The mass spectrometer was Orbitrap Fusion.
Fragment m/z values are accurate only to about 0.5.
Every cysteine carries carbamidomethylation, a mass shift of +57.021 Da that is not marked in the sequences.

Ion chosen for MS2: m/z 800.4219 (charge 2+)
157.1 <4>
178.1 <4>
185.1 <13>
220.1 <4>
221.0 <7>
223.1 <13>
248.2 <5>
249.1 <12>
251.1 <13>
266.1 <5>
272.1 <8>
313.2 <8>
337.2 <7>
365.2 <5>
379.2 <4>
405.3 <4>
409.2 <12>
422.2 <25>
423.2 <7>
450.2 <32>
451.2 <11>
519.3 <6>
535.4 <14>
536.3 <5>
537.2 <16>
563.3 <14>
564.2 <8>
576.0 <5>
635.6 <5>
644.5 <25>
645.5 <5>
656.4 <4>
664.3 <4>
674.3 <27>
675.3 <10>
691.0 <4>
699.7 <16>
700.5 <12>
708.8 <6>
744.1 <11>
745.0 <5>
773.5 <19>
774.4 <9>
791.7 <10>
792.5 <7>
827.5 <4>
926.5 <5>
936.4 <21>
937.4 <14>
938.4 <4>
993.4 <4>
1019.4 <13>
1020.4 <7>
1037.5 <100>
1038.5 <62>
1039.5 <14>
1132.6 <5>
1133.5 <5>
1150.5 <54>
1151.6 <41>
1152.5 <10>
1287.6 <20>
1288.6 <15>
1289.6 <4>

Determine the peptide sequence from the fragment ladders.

The precursor, m/z 800.4219 with charge state 2+, has neutral mass 1598.829 Da.

y series, read from the C-terminus, starting from water plus a proton (19.018):
y2 272.1: +253.1 = possibly P + R
y3 409.2: +137.1 = H
y4 537.2: +128.0 = K/Q
y5 674.3: +137.1 = H
y6 773.5: +99.2 = V
y7 936.4: +162.9 = Y
y8 1037.5: +101.1 = T
y9 1150.5: +113.0 = L/I
y10 1287.6: +137.1 = H
How far from the last y ion to MH+? 312.2 = a gap consistent with R + R

The b series goes from the N-terminus, and its starting value is a proton (1.007):
b? 313.2: +312.2 = a gap consistent with R + R
b? 450.2: +137.0 = H
b? 563.3: +113.1 = L/I
b? 664.3: +101.0 = T
b? 827.5: +163.2 = Y
b? 926.5: +99.0 = V

Together the steps give [312.2]HLTYVH(K/Q)H[253.1], with each open stretch written as its mass. L = Leu or Ile.

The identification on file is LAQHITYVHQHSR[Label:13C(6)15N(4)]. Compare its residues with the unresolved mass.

Gap 312.2 -> LAQ (312.180)
Gap 253.1 -> SR[Label:13C(6)15N(4)] (253.141)
Peptide mass: 1598.831 Da (calculated).

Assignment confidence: 0.99
Peak identities: y2 at 272.1; y3 at 409.2; y4 at 537.2; y5 at 674.3; y6 at 773.5; y7 at 936.4; y8 at 1037.5; y9 at 1150.5; y10 at 1287.6; y10^2+ at 644.5; y12^2+ at 744.1; b3 at 313.2; b4 at 450.2; b5 at 563.3; b6 at 664.3; b7 at 827.5; b8 at 926.5; y5-H2O at 656.4; y8-H2O at 1019.4; y9-H2O at 1132.6; a2 at 157.1; a4 at 422.2; a5 at 535.4; y1 or b2 at 185.1; parent-H2O^2+ at 791.7; b4 iso1 at 451.2; y5 iso1 at 675.3; y6 iso1 at 774.4; y7 iso1 at 937.4; y8 iso1 at 1038.5; y9 iso1 at 1151.6; y10 iso1 at 1288.6